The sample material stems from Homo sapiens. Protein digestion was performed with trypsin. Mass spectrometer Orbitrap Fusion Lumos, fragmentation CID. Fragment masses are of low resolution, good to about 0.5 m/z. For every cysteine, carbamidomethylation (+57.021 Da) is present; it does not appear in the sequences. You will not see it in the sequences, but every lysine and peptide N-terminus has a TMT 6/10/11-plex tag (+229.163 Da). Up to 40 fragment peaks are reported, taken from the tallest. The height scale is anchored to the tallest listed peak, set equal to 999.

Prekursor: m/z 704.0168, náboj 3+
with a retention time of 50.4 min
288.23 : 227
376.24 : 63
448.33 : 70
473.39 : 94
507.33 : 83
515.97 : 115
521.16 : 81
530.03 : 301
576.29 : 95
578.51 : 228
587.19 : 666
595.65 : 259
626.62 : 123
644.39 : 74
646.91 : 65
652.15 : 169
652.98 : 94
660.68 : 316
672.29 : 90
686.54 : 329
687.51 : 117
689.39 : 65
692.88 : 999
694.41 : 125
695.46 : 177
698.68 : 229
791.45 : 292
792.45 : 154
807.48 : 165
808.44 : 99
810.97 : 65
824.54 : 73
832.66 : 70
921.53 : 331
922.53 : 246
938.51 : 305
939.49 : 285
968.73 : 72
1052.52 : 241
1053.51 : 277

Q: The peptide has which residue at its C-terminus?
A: Arginine [R].

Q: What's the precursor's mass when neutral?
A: That works out to 2109.029 Da: (m/z − 1.00728) × 3.

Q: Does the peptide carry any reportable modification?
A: No, none to report.

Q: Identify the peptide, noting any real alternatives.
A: EATYINHNFSQQCLR, firm, 99%

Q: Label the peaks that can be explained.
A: 288.23 is y2, 448.33 is y3, 530.03 is b7 2+, 576.29 is y4, 587.19 is b8 2+, 595.65 is y9 2+, 652.15 is y10 2+ or b9-NH3 2+, 660.68 is b9 2+, 694.41 is b4, 791.45 is y6, 792.45 is y6 isotope, 807.48 is b5, 808.44 is b5 isotope, 921.53 is b6, 922.53 is b6 isotope, 938.51 is y7, 968.73 is b14 2+, 1052.52 is y8

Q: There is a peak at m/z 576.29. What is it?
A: That peak, m/z 576.29, is y4: the last 4 residues (QCLR), charge 1+.

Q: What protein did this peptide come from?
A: Eukaryotic translation initiation factor 3 subunit D (EIF3D, O15371), residues 315 to 329.